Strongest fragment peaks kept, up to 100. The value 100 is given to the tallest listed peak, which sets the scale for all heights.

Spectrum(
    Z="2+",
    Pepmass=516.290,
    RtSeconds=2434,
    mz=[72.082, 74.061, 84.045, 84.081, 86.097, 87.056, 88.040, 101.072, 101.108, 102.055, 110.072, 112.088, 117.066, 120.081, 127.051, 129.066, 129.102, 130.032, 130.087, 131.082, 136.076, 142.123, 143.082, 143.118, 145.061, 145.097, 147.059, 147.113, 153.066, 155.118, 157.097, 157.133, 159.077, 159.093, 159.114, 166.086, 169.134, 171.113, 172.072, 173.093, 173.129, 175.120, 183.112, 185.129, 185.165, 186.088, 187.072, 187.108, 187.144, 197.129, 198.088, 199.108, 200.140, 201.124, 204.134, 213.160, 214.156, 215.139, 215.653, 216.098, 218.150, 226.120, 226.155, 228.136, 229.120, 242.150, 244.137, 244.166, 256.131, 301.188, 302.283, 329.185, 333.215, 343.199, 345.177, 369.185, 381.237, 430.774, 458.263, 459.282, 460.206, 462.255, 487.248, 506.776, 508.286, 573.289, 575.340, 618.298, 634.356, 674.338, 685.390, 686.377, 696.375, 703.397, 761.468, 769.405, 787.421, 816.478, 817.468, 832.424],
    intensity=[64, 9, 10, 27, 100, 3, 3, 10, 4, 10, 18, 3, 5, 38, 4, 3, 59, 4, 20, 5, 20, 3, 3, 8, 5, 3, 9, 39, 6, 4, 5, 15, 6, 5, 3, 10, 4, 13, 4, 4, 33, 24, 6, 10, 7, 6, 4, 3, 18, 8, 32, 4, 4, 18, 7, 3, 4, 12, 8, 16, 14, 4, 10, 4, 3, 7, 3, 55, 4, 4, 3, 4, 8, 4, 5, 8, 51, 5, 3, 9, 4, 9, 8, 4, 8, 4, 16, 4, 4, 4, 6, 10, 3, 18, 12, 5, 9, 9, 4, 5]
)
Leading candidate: GSALQIESVK (confident)
Modifications: none
Chemical formula: C44H78N12O16
Calculated monoisotopic mass: 1030.5659 Da
Intensity explained: 43%
Protein: Endo-1,3-beta-glucanase C-terminal, family GH16 (Esi_0263_0034, D7FU26)
Residues: 141-150
Order not shown by the fragments: G1-S2, S8-V9
Interpreted peaks:
mz,ion
72.082,Imm-V
84.045,Imm-E-H2O
84.081,Imm-K-NH3
86.097,Imm-L/I
101.072,Imm-Q
101.108,Imm-K
102.055,Imm-E
117.066,a2
127.051,b2-H2O
129.102,y1-H2O
130.087,y1-NH3
145.061,b2
147.113,y1
198.088,b3-H2O
216.098,b3
301.188,a4
329.185,b4
333.215,y3
343.199,y6-H2O^2
462.255,y4
575.340,y5
685.390,y6-H2O
686.377,y6-NH3
703.397,y6
816.478,y7

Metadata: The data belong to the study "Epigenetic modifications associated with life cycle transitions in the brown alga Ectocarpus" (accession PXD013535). The biological source of the sample is Ectocarpus siliculosus. The sample: strain: Ec32; material: histones from isolated nuclei; extract: acid-extracted histones, SDS-PAGE gel band, protease digest. Digestion of the proteins employed trypsin. MS instrument: Q Exactive HF-X | fragmentation: HCD.